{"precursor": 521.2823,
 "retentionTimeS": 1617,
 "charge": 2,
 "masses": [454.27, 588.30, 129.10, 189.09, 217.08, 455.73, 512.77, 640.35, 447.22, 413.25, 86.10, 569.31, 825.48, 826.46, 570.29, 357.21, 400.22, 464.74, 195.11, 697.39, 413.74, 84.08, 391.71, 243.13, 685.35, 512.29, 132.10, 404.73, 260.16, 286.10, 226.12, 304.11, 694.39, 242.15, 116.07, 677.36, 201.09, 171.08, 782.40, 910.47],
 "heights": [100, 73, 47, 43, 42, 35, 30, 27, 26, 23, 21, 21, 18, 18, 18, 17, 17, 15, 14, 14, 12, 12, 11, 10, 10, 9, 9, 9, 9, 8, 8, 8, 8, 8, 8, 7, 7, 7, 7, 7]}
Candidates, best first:
1. SEKKDPPQL	firm
Molecular formula: C45H76N12O16
Precursor mass error: -0.2 ppm
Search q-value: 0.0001
Protein match: Protein TALPID3 (KIAA0586, Q9BVV6)
Measured neutral mass: 1040.550 Da
Order not fixed by the main ion series: S1-E2, K4-D5
Peak identities: 454.27 (y4), 588.30 (b5), 189.09 (a2), 217.08 (b2), 455.73 (b8^2), 512.77 (prec-NH3^2), 447.22 (b8-NH3^2), 413.25 (y7^2), 86.10 (imm L/I), 825.48 (y7), 570.29 (b5-H2O), 357.21 (y3), 195.11 (internal PP), 697.39 (y6), 84.08 (imm K-NH3), 391.71 (b7^2), 243.13 (y2-NH3), 685.35 (b6), 132.10 (y1), 404.73 (y7-NH3^2), 260.16 (y2), 226.12 (internal PQ), 242.15 (y2-H2O), 782.40 (b7), 910.47 (b8)
Likely co-fragmented peptide: SESVAGSHRL [z=2] - 304.11 (b3), 569.31 (y5), 640.35 (y6), 826.46 (y8)

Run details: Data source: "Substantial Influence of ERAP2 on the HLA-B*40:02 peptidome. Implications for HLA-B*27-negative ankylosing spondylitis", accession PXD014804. The sample is from Homo sapiens. Recorded for this sample: strain: HMy2.C1R transfected with HLA-B*40:02; material: B lymphoblastoid cells; extract: HLA class I-bound peptides (W6/32 immunoaffinity, acid elution). No protease was added before measurement. Spectra from Q Exactive, fragmentation method HCD.